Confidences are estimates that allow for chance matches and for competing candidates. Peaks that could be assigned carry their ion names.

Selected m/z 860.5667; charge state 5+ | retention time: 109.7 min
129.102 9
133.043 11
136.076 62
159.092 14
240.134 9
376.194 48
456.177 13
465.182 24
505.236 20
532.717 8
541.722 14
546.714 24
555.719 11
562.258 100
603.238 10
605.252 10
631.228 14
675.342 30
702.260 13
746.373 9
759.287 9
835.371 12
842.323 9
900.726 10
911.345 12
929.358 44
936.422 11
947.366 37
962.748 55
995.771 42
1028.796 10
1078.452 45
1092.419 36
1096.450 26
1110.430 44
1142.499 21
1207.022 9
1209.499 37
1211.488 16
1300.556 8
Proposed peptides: unassigned
Measured neutral mass: 4297.797 Da

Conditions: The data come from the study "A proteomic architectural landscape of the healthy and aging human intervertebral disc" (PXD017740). The sample was sourced from Homo sapiens. Experimental condition: material: intervertebral disc; extract: 4M guanidine hydrochloride extract, tryptic peptides; fraction: high pH reversed-phase fraction 2. The peptides result from digestion with trypsin. Instrument = Orbitrap Fusion Lumos; fragmentation = HCD.